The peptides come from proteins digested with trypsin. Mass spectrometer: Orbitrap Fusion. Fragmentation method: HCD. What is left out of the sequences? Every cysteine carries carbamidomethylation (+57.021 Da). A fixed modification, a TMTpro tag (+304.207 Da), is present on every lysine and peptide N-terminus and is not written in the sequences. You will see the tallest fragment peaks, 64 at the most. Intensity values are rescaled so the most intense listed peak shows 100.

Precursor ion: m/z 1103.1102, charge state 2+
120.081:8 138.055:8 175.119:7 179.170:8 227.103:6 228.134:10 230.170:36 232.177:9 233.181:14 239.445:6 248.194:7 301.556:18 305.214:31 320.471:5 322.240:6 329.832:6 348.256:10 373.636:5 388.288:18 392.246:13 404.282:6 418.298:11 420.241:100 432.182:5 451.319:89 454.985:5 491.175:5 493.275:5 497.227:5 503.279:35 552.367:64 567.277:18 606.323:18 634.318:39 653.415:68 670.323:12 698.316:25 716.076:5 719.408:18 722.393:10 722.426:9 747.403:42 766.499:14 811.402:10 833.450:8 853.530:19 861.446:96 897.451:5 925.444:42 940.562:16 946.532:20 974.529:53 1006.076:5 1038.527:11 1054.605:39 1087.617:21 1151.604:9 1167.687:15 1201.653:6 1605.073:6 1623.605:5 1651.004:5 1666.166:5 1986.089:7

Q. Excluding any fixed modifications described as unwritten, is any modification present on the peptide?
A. Yep: oxidation on M2.

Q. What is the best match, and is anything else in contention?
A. DM(+15.99)MLNIINSSITTK (95%)

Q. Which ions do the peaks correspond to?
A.
451.319 y1
552.367 y2
653.415 y3
766.499 y4
853.530 y5
940.562 y6
1054.605 y7
1167.687 y8
420.241 b1
567.277 b2
698.316 b3
811.402 b4
925.444 b5
1038.527 b6
1151.604 b7
503.279 b2-CH4SO
634.318 b3-CH4SO
747.403 b4-CH4SO
861.446 b5-CH4SO
974.529 b6-CH4SO
1087.617 b7-CH4SO
1201.653 b8-CH4SO
392.246 a1
670.323 a3
897.451 a5
228.134 int(LN)
305.214 tag ion

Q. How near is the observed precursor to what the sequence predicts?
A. The computed m/z is 1103.1094; the error is therefore +0.8 ppm.

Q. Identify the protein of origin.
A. T-complex protein 1 subunit gamma (Cct3, Q6P502), residues 150 to 163.

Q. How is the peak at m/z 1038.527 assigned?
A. It is b6 at m/z 1038.527: the first 6 residues (DMMLNI), charge 1+.

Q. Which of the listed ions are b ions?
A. b1, b2, b3, b4, b5, b6 and b7.